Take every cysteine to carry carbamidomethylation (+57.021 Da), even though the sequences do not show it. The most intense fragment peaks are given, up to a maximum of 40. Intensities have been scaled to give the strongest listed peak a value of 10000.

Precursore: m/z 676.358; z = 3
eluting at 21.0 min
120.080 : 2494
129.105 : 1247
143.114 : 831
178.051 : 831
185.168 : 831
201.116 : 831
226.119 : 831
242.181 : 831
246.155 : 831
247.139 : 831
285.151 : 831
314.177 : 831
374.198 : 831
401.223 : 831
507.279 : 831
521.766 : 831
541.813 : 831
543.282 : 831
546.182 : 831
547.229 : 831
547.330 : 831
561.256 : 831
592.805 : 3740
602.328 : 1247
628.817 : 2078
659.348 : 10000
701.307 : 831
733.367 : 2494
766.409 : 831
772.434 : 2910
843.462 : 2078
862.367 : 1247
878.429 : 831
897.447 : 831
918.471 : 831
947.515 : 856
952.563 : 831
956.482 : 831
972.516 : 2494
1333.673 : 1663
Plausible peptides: {"SVIKHEDFVEAIGEVQAR": "high"}
Elemental formula: C89H143N25O29
Calculated monoisotopic mass: 2026.0484 Da
Explained intensity: 53%
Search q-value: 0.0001
Order not shown by the fragments: S1-E6, D7-F8, E14-Q16, A17-R18
Peak assignments: {"246.155": "y2", "602.328": "y5", "659.348": "y6", "772.434": "y7", "843.462": "y8", "972.516": "y9", "1333.673": "y12", "956.482": "b8", "592.805": "b10(2+)", "547.330": "b5-18", "918.471": "b17-17(2+)", "120.080": "imm F"}

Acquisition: Sample conditions: organism: Schwanniomyces etchellsii; strain: CECT 11406; material: yeast cells. Cleavage enzyme: trypsin. Instrument for these spectra: TripleTOF 6600+.